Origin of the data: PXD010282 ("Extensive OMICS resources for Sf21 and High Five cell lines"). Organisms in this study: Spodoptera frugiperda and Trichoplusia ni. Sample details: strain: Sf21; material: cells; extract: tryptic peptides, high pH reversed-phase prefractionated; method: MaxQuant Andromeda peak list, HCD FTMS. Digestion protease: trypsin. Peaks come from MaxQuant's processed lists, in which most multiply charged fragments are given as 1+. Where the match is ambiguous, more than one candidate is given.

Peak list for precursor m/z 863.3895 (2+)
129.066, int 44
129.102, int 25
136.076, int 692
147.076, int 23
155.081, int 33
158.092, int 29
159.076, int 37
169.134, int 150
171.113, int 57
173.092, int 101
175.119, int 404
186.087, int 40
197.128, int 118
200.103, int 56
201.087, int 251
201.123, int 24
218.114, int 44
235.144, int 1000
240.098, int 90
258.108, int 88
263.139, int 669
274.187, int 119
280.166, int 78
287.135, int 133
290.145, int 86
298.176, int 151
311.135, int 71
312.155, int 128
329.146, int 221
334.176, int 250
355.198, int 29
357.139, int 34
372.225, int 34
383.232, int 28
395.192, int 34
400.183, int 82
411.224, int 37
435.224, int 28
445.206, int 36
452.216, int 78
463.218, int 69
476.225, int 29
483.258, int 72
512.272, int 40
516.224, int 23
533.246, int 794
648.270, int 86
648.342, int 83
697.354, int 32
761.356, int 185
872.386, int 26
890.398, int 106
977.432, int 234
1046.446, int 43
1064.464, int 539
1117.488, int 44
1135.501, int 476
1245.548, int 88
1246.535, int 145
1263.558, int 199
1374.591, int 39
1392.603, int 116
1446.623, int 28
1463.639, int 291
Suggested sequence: YVAEQASSELN[Deamidated]GWDR (prob. 0.99)
Modifications: deamidation on N11; Molecular formula: C74H108N20O28; Monoisotopic mass: 1724.7642 Da; Cleavages seen: 13 of 14; Order taken from the database: Y1-V2
Interpreted peaks: 175.119 -> y1, 290.145 -> y2, 476.225 -> y3, 533.246 -> y4, 648.270 -> y5, 761.356 -> y6, 890.398 -> y7, 977.432 -> y8, 1064.464 -> y9, 1135.501 -> y10, 1263.558 -> y11, 1392.603 -> y12, 1463.639 -> y13, 263.139 -> b2, 334.176 -> b3, 463.218 -> b4, 158.092 -> y1-NH3, 516.224 -> y4-NH3, 872.386 -> y7-H2O, 1046.446 -> y9-H2O, 1117.488 -> y10-H2O, 1245.548 -> y11-H2O, 1246.535 -> y11-NH3, 1374.591 -> y12-H2O, 1446.623 -> y13-NH3, 445.206 -> b4-H2O, 235.144 -> a2, 435.224 -> a4, 159.076 -> internal-AS, 171.113 -> internal-VA, 173.092 -> internal-AE-CO, 200.103 -> internal-QA, 201.087 -> internal-AE, 240.098 -> internal-EQ-H2O, 258.108 -> internal-EQ, 287.135 -> internal-QAS, 311.135 -> internal-AEQ-H2O, 329.146 -> internal-AEQ, 400.183 -> internal-AEQA, 136.076 -> immonium Y